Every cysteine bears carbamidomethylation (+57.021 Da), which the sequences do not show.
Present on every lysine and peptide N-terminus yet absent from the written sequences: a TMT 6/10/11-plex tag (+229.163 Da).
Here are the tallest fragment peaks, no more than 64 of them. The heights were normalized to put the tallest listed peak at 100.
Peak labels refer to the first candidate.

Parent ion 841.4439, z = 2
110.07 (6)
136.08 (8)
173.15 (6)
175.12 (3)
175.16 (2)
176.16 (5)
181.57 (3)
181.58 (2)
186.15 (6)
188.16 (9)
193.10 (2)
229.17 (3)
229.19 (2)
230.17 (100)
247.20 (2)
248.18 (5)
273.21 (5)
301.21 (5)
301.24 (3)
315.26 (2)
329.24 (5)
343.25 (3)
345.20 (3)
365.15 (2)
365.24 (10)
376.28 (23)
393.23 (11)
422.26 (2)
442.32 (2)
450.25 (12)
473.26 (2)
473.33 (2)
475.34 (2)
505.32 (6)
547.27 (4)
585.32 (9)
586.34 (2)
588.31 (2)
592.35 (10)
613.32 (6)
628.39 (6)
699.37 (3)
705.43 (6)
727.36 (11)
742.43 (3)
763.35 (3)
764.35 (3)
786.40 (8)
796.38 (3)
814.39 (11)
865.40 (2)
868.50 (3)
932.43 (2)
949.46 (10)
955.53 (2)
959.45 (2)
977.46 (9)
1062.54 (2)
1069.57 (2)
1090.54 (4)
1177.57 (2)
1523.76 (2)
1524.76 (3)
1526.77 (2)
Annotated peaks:
136.08: immonium Y
230.17: cleaved tag
365.15: int. YNS
365.24: a1
376.28: y1
393.23: b1
422.26: a2
450.25: b2
505.32: y2
585.32: a3
592.35: y3
613.32: b3
699.37: a4
705.43: y4
727.36: b4
786.40: a5
796.38: b5-H2O
814.39: b5
868.50: y5
949.46: a6
955.53: y6
959.45: b6-H2O
977.46: b6
1062.54: a7
1069.57: y7
1090.54: b7
1177.57: b8
Proposed peptide: YGYNSYLSEK
Confidence in the match: 99%
PTMs: only the fixed ones
Molecular formula: C72[13C]8H118N14[15N]2O23
Theoretical neutral mass: 1680.8765 Da
Precursor mass error: -1.9 ppm
Matched intensity: 69%
Backbone bonds with an ion: 9 of 9
Species: Mus musculus
Precursor neutral mass: 1680.873 Da

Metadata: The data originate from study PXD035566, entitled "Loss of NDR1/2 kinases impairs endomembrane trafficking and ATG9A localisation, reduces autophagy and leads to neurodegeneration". Sample organism: Mus musculus. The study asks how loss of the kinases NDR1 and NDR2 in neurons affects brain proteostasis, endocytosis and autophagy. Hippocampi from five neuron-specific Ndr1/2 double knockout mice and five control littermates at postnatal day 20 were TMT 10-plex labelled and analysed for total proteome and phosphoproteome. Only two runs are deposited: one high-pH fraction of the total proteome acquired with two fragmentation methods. Sample conditions: strain: C57BL/6J background; material: hippocampus; time: postnatal day 20; extract: total proteome (phospho-enrichment flow-through), high-pH reversed-phase fraction; tmt mix: 5 control and 5 Ndr1/2 double knockout hippocampi; fraction: high-pH fraction 4. Cleavage enzyme: trypsin. Peptides were fragmented with HCD and the spectra were recorded on Orbitrap Eclipse.